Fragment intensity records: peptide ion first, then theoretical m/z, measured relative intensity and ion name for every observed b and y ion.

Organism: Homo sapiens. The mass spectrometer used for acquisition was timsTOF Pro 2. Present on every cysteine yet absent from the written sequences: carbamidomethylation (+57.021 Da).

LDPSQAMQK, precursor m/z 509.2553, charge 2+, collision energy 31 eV
605.3076   299 = y5+
692.3396   716 = y6+
743.3392   371 = b7+
789.3923   999 = y7+
904.4193   80 = y8+

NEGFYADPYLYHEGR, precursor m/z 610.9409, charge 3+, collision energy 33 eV
244.0928   999 = b2+
301.1143   493 = b3+
331.1562   253 = y5++
361.1830   635 = y3+
387.6983   672 = y6++
448.1827   364 = b4+
498.2419   339 = y4+
517.7563   820 = y8++
575.2698   746 = y9++
610.7884   574 = y10++
661.3052   604 = y5+
692.3200   752 = y11++
765.8542   136 = y12++
774.3893   759 = y6+
794.3650   740 = y13++
797.3101   234 = b7+
800.3412   240 = b13++
937.4526   401 = y7+
1034.5054   888 = y8+
1149.5323   382 = y9+
1220.5695   265 = y10+
1383.6328   259 = y11+

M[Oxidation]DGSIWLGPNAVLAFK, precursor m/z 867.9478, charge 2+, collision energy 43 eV
320.0911   999 = b3+
365.2183   539 = y3+
407.1231   839 = b4+
478.3024   549 = y4+
520.2072   100 = b5+
577.3708   270 = y5+
648.4079   859 = y6+
706.2865   579 = b6+
762.4509   210 = y7+
819.3705   769 = b7+
859.5036   659 = y8+
916.5251   799 = y9+
973.4448   210 = b9+
1029.6091   639 = y10+
1158.5248   619 = b11+
1215.6885   779 = y11+
1257.5933   599 = b12+
1328.7725   460 = y12+
1587.8529   270 = y15+

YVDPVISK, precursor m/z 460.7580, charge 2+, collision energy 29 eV
263.1390   380 = b2+
347.2289   200 = y3+
378.1660   239 = b3+
446.2973   312 = y4+
543.3501   999 = y5+
658.3770   823 = y6+
687.3712   185 = b6+
757.4454   604 = y7+

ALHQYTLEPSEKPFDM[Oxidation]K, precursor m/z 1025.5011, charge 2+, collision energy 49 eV
294.1482   376 = y2+
409.1751   432 = y3+
450.2459   477 = b4+
613.3093   275 = b5+
653.2963   999 = y5+
714.3569   483 = b6+
827.4410   241 = b7+
956.4836   410 = b8+
1053.5364   292 = b9+
1094.5187   258 = y9+
1223.5613   168 = y10+
1336.6454   202 = y11+
1397.7059   314 = b12+
1437.6930   208 = y12+
1600.7563   135 = y13+

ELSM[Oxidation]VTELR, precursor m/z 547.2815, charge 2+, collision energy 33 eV
288.2030   389 = y2+
330.1660   344 = b3+
417.2456   253 = y3+
477.2014   454 = b4+
518.2933   999 = y4+
617.3617   305 = y5+
764.3971   422 = y6+
851.4291   454 = y7+
964.5132   311 = y8+

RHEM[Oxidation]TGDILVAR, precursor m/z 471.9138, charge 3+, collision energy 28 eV
336.1501   454 = b5++
345.2245   346 = y3+
422.1743   999 = b7++
423.2099   318 = b3+
458.3085   471 = y4+
478.7164   522 = b8++
496.2657   431 = y9++
570.2453   375 = b4+
571.3926   301 = y5+
671.2930   187 = b5+
686.4196   278 = y6+
728.3145   443 = b6+
743.4410   528 = y7+
843.3414   397 = b7+
844.4887   318 = y8+
956.4254   641 = b8+
1069.5095   250 = b9+